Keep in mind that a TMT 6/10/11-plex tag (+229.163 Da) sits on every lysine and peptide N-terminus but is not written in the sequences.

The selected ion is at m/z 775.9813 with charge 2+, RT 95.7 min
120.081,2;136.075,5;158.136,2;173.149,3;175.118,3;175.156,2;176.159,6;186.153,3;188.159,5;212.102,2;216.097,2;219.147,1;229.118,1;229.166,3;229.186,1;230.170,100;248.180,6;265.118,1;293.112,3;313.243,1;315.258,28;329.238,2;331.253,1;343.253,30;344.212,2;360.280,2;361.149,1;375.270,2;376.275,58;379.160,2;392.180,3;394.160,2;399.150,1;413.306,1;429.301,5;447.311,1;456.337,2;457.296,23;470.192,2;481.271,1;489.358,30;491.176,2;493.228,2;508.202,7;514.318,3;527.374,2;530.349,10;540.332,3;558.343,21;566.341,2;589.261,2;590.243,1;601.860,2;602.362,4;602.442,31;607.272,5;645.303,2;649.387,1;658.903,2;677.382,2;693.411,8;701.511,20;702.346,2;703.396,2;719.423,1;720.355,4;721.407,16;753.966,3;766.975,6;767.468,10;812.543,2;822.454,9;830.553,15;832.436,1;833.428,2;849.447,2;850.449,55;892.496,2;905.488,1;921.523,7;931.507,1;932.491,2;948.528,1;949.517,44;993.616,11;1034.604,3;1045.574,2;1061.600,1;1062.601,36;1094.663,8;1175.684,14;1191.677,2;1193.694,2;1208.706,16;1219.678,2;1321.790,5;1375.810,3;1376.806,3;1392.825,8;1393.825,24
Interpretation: INTYEVLIK (0.99)
Modified residues: only the fixed ones | Formula: C67[13C]8H125N13[15N]2O19 | Calculated mass: 1549.9485 Da | Precursor error: -0.3 ppm | Explained intensity: 81% | Bonds covered: 8 of 8 | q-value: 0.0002
Annotation:
136.075 Imm-Y
216.097 int. NT
229.118 int. EV
230.170 tag ion
265.118 int. TY
293.112 int. YE
315.258 a1
343.253 b1
361.149 int. NTY-18
376.275 y1
379.160 int. NTY
392.180 int. YEV
394.160 int. TYE
429.301 a2
457.296 b2
489.358 y2
493.228 int. TYEV
508.202 int. NTYE
530.349 a3
540.332 b3-18
558.343 b3
602.442 y3
693.411 a4
701.511 y4
703.396 b4-18
721.407 b4
766.975 parent-18^2
767.468 parent-17^2
812.543 y5-18
822.454 a5
830.553 y5
832.436 b5-18
833.428 b5-17
850.449 b5
921.523 a6
931.507 b6-18
932.491 b6-17
949.517 b6
993.616 y6
1034.604 a7
1045.574 b7-17
1062.601 b7
1094.663 y7
1175.684 b8
1191.677 y8-17
1208.706 y8

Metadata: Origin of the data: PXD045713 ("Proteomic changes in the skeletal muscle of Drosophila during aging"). organism=Drosophila melanogaster. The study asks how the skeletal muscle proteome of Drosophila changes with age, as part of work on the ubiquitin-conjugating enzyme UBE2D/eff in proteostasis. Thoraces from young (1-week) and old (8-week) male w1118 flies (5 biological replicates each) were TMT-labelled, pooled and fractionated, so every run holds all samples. The sample: run type: fraction series; strain: w1118; material: thorax (skeletal muscle), male; mixed conditions: age 1 week and 8 weeks; fraction: 2. The proteins were cleaved with trypsin. Spectra were acquired by HCD fragmentation; the instrument was Orbitrap Fusion.